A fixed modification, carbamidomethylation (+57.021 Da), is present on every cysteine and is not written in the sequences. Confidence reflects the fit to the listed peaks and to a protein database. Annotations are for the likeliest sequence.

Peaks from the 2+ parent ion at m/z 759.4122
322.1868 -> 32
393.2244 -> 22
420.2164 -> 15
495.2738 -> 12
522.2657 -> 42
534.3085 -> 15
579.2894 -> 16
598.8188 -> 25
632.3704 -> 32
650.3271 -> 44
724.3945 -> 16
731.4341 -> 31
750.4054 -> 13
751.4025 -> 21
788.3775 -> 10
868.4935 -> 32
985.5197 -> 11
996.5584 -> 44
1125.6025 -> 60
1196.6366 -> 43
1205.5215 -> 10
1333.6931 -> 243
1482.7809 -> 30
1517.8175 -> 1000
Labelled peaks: 322.19 is b3+, 393.22 is b4+, 420.22 is y4+, 522.27 is b5+, 579.29 is b6+, 598.82 is y12++, 632.37 is y6+, 650.33 is b7+, 731.43 is y7+, 750.41 is parent-H2O++, 868.49 is y8+, 985.52 is b10+, 996.56 is y10+, 1125.60 is y11+, 1196.64 is y12+, 1333.69 is y13+, 1517.82 is parent+
Leading candidate: ALHAQ(+0.98)GAHVVLSGTR
ID confidence: very strong
Modified residues: deamidation on Q5; Precursor error: -0.8 ppm; Bond coverage: 10 of 14; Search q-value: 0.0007

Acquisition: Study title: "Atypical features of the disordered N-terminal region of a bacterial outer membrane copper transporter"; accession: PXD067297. Sample origin: Caulobacter vibrioides NA1000. Conditions of this sample: strain: NA1000; medium: PYE. Digestion protease: trypsin. Spectrometer: timsTOF Pro.